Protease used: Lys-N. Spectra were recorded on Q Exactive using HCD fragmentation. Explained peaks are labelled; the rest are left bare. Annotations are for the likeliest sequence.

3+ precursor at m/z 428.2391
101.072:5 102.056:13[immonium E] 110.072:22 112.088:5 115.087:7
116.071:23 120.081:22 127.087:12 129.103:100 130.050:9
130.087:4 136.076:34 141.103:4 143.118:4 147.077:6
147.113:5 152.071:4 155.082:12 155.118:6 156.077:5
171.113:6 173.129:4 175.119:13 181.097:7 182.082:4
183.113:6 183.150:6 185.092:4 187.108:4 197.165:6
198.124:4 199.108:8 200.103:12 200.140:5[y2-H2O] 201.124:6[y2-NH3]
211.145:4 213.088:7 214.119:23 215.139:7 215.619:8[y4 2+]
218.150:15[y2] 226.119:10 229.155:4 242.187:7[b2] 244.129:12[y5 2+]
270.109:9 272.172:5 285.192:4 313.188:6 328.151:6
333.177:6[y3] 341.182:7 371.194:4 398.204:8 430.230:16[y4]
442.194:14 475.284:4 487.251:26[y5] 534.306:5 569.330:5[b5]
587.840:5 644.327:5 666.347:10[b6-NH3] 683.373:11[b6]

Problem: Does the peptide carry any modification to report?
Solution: Nope.

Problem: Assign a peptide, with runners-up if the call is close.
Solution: KLPTENIGPDKA
Reliability: 99%